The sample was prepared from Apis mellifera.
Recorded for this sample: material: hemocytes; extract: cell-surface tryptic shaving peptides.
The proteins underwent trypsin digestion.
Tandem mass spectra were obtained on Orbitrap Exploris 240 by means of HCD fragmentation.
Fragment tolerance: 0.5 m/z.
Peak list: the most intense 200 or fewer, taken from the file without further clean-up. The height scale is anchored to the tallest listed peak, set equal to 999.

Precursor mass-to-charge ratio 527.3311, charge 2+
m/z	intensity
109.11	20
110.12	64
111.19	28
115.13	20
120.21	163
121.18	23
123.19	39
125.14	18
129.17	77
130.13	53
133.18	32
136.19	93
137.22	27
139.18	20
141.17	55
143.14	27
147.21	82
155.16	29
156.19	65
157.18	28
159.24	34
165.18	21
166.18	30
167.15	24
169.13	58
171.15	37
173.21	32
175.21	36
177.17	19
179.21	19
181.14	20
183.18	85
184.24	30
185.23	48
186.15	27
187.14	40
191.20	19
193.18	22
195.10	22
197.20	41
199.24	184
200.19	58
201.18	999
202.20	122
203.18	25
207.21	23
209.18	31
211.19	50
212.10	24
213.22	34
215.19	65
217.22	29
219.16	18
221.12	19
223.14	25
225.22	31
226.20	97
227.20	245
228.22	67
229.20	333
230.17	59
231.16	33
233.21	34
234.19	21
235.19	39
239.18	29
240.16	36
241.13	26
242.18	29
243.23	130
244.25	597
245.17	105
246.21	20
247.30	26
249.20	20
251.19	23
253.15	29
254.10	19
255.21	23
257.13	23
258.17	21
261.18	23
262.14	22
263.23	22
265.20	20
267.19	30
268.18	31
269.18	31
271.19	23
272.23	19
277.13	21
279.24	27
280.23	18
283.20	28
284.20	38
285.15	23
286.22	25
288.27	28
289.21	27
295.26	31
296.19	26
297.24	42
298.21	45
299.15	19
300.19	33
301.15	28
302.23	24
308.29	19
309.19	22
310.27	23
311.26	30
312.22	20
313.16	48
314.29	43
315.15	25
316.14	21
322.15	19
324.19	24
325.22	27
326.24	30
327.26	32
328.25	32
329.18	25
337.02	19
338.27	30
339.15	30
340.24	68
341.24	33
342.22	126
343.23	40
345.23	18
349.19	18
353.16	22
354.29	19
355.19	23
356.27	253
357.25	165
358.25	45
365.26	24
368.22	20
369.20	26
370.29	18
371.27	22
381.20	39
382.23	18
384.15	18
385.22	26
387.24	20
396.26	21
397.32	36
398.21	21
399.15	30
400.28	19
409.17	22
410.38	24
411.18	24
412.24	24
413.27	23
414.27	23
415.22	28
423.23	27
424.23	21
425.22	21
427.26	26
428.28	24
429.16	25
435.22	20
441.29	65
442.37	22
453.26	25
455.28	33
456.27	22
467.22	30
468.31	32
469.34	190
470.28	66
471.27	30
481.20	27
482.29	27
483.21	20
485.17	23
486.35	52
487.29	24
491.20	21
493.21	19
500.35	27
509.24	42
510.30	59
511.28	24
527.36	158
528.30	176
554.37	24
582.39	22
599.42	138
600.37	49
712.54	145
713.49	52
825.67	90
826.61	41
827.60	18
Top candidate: DIILLEIPK (99%)
Modifications: none; Formula: C50H88N10O14; Calculated mass: 1052.6481 Da; Mass error: -0.5 ppm; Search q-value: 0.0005; Taxon: Apis mellifera; Stretches of unproven order: D1-I2, E6-I7
Peak assignments: y1 at 147.21, a2 at 201.18, b2-H2O at 211.19, y2-H2O at 226.20, y2-NH3 at 227.20, b2 at 229.20, y2 at 244.25, b3 at 342.22, y4-NH3 at 469.34, y4-NH3 isotope at 470.28, y4 at 486.35, y5 at 599.42, y5 isotope at 600.37, y6 at 712.54, y6 isotope at 713.49, y7 at 825.67, y7 isotope at 826.61